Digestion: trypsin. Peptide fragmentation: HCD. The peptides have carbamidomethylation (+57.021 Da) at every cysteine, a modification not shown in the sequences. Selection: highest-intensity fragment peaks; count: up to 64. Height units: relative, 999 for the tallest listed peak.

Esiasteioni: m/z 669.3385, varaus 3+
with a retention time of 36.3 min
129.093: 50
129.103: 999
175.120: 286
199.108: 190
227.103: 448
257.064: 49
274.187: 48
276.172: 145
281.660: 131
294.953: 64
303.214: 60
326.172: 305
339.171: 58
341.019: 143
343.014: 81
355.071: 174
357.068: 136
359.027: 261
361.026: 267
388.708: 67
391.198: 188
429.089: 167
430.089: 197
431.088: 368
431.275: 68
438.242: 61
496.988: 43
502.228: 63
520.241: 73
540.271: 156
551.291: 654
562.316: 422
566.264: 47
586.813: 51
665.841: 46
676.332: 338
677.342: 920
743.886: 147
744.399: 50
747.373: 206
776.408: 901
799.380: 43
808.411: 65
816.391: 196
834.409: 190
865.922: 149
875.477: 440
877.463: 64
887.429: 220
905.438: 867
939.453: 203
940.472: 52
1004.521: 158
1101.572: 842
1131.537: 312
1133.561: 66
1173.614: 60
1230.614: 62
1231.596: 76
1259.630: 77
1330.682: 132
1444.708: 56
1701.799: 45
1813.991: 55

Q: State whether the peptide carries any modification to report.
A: No modifications to list.

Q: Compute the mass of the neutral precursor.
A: 2004.994 Da. Working: subtract the proton mass 1.00728 from the m/z, then multiply by 3.

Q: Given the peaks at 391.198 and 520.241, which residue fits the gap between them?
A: Gap 129.043: glutamate (E), residue mass 129.043.

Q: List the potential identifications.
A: KFDEGVASAPEVVDMQKR
P(correct): 0.99

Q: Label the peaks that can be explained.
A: y(5) at 677.34; y(6) at 776.41; b(9) at 905.44; y(9) at 1101.57; y(9)^2 at 551.29; PE internal at 227.10; y(7) at 875.48; y(4) at 562.32; b(6) at 676.33; b(11) at 1131.54; PEV internal at 326.17; y(1) at 175.12; b(9)-18 at 887.43; b(7) at 747.37; y(17)^2 at 939.45; b(8)-18 at 816.39; b(8) at 834.41; PE-28 internal at 199.11; b(3) at 391.20; y(8) at 1004.52; PEVVD internal at 540.27; y(16)^2 at 865.92; y(14)^2 at 743.89; b(2) at 276.17; y(12) at 1330.68; y(4)^2 at 281.66; y(11) at 1259.63; b(4) at 520.24; y(3) at 431.28; y(6)^2 at 388.71; y(15)^2 at 808.41; b(4)-18 at 502.23; b(12) at 1230.61; y(7)^2 at 438.24; y(2) at 303.21; y(5)^2 at 339.17; b(14) at 1444.71; y(10)^2 at 586.81; b(11)^2 at 566.26; y(12)^2 at 665.84

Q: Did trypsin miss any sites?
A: Yes, 2: after K1 and K17.

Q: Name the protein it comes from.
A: Activating signal cointegrator 1 complex subunit 2 (ASCC2, Q9H1I8), residues 101 to 118.

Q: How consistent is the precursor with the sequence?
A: Error -0.1 ppm vs. calculated m/z 669.3386.

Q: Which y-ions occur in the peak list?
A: y1, y2, y3, y4, y5, y6, y7, y8, y9, y10, y11, y12, y14, y15, y16 and y17.